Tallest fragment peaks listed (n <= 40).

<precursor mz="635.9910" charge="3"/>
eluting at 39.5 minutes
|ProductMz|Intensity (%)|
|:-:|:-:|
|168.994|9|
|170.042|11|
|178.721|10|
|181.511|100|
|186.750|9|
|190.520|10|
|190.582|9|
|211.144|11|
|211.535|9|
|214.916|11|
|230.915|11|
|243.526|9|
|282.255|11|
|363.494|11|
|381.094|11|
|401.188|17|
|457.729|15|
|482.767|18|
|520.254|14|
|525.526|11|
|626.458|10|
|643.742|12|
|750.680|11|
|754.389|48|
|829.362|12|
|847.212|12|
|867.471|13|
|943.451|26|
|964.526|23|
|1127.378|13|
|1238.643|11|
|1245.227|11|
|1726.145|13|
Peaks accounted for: 754.39 -> y6, 867.47 -> y7 +I, 964.53 -> y8 +P, 482.77 -> y8 2+, 829.36 -> b6, 520.25 -> b8 2+ +LP
Matches:
1. LDYHHYLPIFFDGIR, fairly confident
Theoretical neutral mass: 1904.9574 Da
Precursor error: -3.2 ppm
Intensity explained: 24%
Backbone bonds with an ion: 4 of 14
Species: Chlamydomonas reinhardtii
Precursor neutral mass: 1904.951 Da

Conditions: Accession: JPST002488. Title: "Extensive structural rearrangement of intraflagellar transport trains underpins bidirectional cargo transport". The sample was sourced from Chlamydomonas reinhardtii. Experimental condition: strain: CC-4422 (dhc1b-3, mt+); genotype: dhc1b-3 temperature-sensitive dynein-2 heavy chain mutant; material: cilia; treatment: 34 °C for 10 hours, in situ DSSO cross-linking; medium: Tris-acetate-phosphate (TAP); extract: DSSO cross-linked peptides, size exclusion chromatography fraction; fraction: SEC A2. Digestion of the proteins employed trypsin. Run on Orbitrap Eclipse.